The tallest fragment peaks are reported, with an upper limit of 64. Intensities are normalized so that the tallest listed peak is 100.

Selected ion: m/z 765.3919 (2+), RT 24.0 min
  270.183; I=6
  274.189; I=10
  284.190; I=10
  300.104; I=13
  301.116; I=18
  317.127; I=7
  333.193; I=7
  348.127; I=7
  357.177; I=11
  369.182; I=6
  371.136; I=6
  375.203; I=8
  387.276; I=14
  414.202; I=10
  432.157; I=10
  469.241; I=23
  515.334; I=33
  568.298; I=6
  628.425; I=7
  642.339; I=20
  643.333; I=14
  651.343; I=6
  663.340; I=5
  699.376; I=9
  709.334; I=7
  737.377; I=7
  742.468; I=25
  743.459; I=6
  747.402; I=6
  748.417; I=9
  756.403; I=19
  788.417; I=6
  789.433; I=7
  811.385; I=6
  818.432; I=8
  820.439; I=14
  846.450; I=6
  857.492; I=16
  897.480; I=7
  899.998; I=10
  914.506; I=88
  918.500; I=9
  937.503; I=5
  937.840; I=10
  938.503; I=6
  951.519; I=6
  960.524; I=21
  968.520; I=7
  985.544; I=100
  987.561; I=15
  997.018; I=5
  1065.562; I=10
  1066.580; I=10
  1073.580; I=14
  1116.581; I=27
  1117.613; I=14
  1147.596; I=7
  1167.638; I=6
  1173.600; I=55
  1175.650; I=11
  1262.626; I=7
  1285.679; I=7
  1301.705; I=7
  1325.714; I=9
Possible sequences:
* LDQGMAGDNIGALVR	99%
Precursor error: +1.6 ppm
Intensity explained: 55%
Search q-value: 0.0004
Neutral mass: 1528.769 Da
Ions assigned: y2 at 274.189, DQG internal at 301.116, b3 at 357.177, y3 at 387.276, b4 at 414.202, DQGM internal at 432.157, y5 at 515.334, y6 at 628.425, y13-H2O^2+ at 642.339, y13^2+ at 651.343, y7 at 742.468, parent-H2O^2+ at 756.403, y8 at 857.492, y9-NH3 at 897.480, y9 at 914.506, y10-NH3 at 968.520, y10 at 985.544, y11 at 1116.581, y12 at 1173.600

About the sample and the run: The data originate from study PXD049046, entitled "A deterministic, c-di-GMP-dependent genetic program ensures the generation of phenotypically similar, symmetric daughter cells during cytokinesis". The sample was sourced from Myxococcus xanthus. Conditions of this sample: material: cells; treatment: biotin 100 µM and cephalexin 35 µg/ml; time: 4 h; medium: 1% CTT liquid medium; extract: streptavidin enrichment of biotinylated proteins, on-bead tryptic digest. The digesting enzyme was trypsin. Acquisition: HCD on Orbitrap Exploris 480.